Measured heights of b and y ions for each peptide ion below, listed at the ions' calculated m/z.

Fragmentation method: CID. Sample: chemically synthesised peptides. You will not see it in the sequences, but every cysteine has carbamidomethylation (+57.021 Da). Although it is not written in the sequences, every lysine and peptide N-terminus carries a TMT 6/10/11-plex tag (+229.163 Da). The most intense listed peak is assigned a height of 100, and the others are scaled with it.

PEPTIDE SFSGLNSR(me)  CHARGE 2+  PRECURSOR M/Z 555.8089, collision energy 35
189.135: 35 "y1"
276.167: 9 "y2"
317.202: 49 "b1"
324.177: 3 "y6(2+)"
390.210: 7 "y3"
397.711: 4 "y7(2+)"
464.271: 37 "b2"
503.294: 14 "y4"
551.303: 13 "b3"
560.315: 5 "y5"
608.324: 56 "b4"
647.347: 56 "y6"
721.408: 89 "b5"
794.416: 74 "y7"
835.451: 100 "b6"
922.483: 99 "b7"

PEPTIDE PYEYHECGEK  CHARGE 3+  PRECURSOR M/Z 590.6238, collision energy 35
361.689: 3 "y4(2+)"
376.276: 39 "y1"
426.210: 3 "y5(2+)"
460.229: 47 "b5(2+)"
490.286: 8 "b2"
494.740: 19 "y6(2+)"
505.318: 15 "y2"
524.750: 99 "b6(2+)"
562.340: 68 "y3"
576.271: 72 "y7(2+)"
604.766: 32 "b7(2+)"
619.329: 93 "b3"
633.277: 14 "b8(2+)"
640.793: 1 "y8(2+)"
697.798: 22 "b9(2+)"
722.370: 100 "y4"
782.392: 93 "b4"
851.413: 58 "y5"
919.451: 25 "b5"
988.472: 3 "y6"
1048.494: 4 "b6"

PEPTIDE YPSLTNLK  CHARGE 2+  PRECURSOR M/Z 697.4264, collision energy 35
376.276: 11 "y1"
393.234: 46 "b1"
489.360: 6 "y2"
490.286: 2 "b2"
501.313: 5 "y7(2+)"
577.318: 3 "b3"
603.403: 7 "y3"
690.402: 2 "b4"
704.450: 8 "y4"
791.450: 3 "b5"
817.534: 3 "y5"
904.567: 4 "y6"
905.493: 5 "b6"
1001.619: 100 "y7"
1018.577: 5 "b7"

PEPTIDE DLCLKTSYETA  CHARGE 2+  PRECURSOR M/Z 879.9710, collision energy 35
345.197: 10 "b1"
458.281: 5 "b2"
544.831: 14 "b5(2+)"
595.354: 9 "b6(2+)"
618.312: 8 "b3"
638.870: 21 "b7(2+)"
720.402: 26 "b8(2+)"
731.396: 6 "b4"
784.923: 100 "b9(2+)"
835.447: 35 "b10(2+)"
1028.546: 10 "y7"
1088.654: 6 "b5"
1141.630: 7 "y8"
1189.702: 1 "b6"
1276.734: 2 "b7"
1301.661: 8 "y9"
1414.745: 12 "y10"
1439.797: 1 "b8"

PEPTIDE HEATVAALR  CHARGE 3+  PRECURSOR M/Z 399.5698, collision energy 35
175.119: 4 "y1"
184.118: 2 "b1(2+)"
215.642: 2 "y4(2+)"
248.639: 20 "b2(2+)"
265.176: 8 "y5(2+)"
284.158: 55 "b3(2+)"
288.203: 7 "y2"
315.700: 6 "y6(2+)"
334.682: 40 "b4(2+)"
351.219: 1 "y7(2+)"
359.240: 31 "y3"
367.229: 19 "b1"
384.216: 16 "b5(2+)"
419.735: 20 "b6(2+)"
430.277: 100 "y4"
455.253: 4 "b7(2+)"
496.272: 9 "b2"
511.795: 1 "b8(2+)"
529.346: 28 "y5"
567.309: 13 "b3"
630.393: 24 "y6"
668.357: 11 "b4"
701.430: 2 "y7"
767.425: 1 "b5"